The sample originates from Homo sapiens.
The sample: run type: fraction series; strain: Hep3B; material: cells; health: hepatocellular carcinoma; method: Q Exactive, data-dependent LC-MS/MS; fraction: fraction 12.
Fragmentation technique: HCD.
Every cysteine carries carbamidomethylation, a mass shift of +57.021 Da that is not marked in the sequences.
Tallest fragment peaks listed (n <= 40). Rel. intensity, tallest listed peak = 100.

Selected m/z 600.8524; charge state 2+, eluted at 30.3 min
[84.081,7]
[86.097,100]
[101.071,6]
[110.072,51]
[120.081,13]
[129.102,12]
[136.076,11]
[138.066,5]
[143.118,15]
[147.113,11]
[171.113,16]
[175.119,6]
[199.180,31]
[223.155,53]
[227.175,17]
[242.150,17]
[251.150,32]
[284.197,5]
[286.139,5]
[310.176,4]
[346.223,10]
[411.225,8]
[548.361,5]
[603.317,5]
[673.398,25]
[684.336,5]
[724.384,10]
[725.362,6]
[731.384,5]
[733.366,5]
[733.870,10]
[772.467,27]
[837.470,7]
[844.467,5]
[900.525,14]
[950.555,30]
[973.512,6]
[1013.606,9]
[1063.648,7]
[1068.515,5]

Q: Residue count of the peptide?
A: 10 residues long.

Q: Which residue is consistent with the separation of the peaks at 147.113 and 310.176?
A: They sit 163.063 apart, and that matches tyrosine (Y) (residue mass 163.063).

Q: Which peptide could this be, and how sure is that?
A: HILIALETYK
How sure: firm
Next best: n/a

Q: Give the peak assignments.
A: K-NH3 immonium 84.081, L/I immonium 86.097, H immonium 110.072, y1-H2O 129.102, Y immonium 136.076, y1 147.113, internal-IL-CO 199.180, a2 223.155, internal-IL 227.175, b2 251.150, y2 310.176, b3-H2O 346.223, y3 411.225, y6 724.384, b7-H2O 772.467, y7 837.470, y8 950.555, y9 1063.648

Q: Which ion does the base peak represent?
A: m/z 86.097 is due to L/I immonium, that is, the immonium ion of leucine or isoleucine.

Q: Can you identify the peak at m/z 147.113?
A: The signal at m/z 147.113 is annotated y1: the last residue (K), charge 1+.

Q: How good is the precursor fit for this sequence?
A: The deviation from the calculated m/z of 600.8530 is -1.0 ppm.